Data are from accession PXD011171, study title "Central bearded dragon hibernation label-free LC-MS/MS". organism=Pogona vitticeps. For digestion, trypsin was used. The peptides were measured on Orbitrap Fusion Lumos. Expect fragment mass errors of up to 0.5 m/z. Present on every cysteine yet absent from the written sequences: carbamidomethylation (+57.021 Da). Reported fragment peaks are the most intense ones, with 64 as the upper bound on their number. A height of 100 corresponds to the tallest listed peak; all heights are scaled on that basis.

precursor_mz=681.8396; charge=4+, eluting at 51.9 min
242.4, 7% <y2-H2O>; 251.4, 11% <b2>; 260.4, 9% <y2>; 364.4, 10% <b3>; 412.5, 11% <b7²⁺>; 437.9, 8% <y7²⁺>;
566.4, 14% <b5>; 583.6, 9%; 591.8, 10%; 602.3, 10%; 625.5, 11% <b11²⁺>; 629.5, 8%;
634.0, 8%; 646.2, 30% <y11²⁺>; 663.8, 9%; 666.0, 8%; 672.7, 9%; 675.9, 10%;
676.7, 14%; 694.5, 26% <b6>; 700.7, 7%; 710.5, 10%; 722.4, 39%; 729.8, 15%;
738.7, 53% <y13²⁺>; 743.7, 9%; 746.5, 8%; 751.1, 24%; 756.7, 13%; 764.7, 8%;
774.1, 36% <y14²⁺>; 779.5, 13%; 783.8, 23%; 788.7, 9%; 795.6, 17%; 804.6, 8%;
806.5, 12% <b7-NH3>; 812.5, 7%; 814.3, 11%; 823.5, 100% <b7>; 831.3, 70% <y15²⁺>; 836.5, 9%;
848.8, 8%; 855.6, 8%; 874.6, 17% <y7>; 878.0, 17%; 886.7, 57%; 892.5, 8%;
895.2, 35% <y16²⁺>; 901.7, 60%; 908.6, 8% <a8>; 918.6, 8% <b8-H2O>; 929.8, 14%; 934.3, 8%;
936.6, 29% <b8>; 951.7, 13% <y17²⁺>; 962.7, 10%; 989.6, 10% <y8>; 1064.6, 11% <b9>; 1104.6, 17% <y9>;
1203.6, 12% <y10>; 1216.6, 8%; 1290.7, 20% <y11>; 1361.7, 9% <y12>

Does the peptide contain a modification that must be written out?
None to report.

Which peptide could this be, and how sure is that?
IHISDQELQNANASVDDSRLEELK 99%

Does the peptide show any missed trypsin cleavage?
1: after R19.

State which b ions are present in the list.
b2, b3, b5, b6, b7, b8, b9 and b11.

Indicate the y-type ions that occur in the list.
y2, y7, y8, y9, y10, y11, y12, y13, y14, y15, y16 and y17.